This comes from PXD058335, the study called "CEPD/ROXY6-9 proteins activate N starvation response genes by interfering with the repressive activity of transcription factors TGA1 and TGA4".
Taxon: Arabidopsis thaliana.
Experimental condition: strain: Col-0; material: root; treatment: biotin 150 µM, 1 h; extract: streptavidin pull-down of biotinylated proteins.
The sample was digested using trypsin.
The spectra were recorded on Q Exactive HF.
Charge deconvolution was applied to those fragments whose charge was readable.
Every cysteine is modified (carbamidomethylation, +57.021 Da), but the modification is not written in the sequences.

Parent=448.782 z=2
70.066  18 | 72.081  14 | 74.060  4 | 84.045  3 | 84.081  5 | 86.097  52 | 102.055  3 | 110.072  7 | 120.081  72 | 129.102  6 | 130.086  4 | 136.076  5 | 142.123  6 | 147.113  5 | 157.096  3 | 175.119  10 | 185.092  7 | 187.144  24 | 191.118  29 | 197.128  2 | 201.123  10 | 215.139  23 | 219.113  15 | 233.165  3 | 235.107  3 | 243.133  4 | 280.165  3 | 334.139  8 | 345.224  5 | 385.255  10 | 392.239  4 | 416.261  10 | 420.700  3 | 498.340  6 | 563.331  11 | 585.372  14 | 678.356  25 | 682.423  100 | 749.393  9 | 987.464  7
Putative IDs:
1. ITPSLPLR 0.99
Modified residues: none; Chemical formula: C41H73N11O11; Theoretical neutral mass: 895.5491 Da; Explained intensity: 52%; Backbone bonds with an ion: 6 of 7; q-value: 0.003; Protein match: Phenylalanine ammonia-lyase 1 (PAL1, P35510); Residues: 199-206; Protein's organism: Arabidopsis thaliana; Precursor neutral mass: 895.549 Da
Peaks accounted for: {"y1": 175.119, "y3": 385.255, "y4": 498.340, "y5": 585.372, "y6": 682.423, "y7^2": 392.239, "b2": 215.139, "b2-18": 197.128, "a2": 187.144, "PS-28 internal": 157.096, "PS internal": 185.092, "SL internal": 201.123, "immonium P": 70.066, "immonium T": 74.060, "immonium L/I": 86.097}